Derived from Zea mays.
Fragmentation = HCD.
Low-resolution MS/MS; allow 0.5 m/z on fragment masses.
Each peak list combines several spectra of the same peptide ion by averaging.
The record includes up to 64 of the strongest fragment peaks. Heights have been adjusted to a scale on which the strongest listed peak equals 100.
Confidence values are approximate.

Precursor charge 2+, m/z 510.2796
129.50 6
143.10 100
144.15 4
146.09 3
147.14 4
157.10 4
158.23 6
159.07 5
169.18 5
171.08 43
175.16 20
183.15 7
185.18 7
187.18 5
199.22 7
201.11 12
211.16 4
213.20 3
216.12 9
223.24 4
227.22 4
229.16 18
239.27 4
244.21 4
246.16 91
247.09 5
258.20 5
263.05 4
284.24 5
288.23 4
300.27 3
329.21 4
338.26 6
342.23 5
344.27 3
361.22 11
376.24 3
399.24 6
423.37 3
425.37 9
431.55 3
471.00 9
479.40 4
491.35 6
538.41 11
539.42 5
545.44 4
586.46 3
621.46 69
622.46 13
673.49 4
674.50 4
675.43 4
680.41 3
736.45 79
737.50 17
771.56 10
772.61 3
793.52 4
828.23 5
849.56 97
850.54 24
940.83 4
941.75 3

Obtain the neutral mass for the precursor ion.
Applying (m/z − 1.00728) × 2 yields 1018.545 Da.

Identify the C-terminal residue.
R, arginine.

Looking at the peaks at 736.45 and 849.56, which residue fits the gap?
Here the gap is 113.11, a match for leucine or isoleucine (L/I) with its residue mass of 113.08.

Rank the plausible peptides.
AVLDLFDAR - 99%

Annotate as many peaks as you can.
- a2, 143.10
- y1-H2O, 157.10
- b2, 171.08
- y1, 175.16
- y2-NH3, 229.16
- y2, 246.16
- b3, 284.24
- y3-NH3, 344.27
- y3, 361.22
- b4, 399.24
- y7++, 425.37
- y4-NH3, 491.35
- y5, 621.46
- y5 13C, 622.46
- y6, 736.45
- y6 13C, 737.50
- y7, 849.56
- y7 13C, 850.54

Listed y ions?
y1, y2, y3, y5, y6 and y7.